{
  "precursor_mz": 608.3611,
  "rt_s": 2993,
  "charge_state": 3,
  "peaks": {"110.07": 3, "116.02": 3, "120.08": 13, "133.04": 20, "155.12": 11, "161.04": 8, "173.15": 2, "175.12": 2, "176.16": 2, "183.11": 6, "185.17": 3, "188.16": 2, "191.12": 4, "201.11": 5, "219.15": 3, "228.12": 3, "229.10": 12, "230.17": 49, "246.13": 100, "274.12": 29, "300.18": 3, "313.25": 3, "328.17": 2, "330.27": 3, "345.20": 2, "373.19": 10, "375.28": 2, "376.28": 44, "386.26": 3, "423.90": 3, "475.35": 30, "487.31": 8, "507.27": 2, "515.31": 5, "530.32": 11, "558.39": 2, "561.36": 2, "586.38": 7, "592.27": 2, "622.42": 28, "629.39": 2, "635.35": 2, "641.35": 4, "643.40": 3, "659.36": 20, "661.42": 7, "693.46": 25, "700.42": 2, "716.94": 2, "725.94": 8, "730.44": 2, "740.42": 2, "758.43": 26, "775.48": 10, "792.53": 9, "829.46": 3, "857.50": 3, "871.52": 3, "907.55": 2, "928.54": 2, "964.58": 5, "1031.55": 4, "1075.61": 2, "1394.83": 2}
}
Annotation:
  376.28 y1 +K(+229.16)
  475.35 y2 +V
  622.42 y3 +F
  693.46 y4 +A
  792.53 y5 +V
  907.55 y6 +D
  964.58 y7 +G
  661.42 y8++ +K(+229.16)
  725.94 y9++ +E
  775.48 y10++ +V
  274.12 b2 +C(+57.02)L
  373.19 b3 +V
  1031.55 b7
  716.94 y9-H2O++
  507.27 b7-H2O++
  133.04 a1
  246.13 a2
  345.20 a3
  487.31 int. EK(+229.16)
  530.32 int. K(+229.16)GD
  586.38 int. VEK(+229.16)
  629.39 int. K(+229.16)GDV
  643.40 int. VEK(+229.16)G
  659.36 int. EK(+229.16)GD
  120.08 F immonium
  230.17 whole tag
Interpretation: C(+57.02)LVEK(+229.16)GDVAFVK(+229.16)
Est. probability: 99%
Other possibilities: none close
Calculated mass: 1822.0428 Da | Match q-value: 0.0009 | Neutral mass: 1822.061 Da | Order taken from the database: C1-L2

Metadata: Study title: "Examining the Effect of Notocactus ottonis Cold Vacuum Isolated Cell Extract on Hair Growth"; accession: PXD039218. Cleavage enzyme: trypsin. Data were collected with HCD fragmentation on Q Exactive.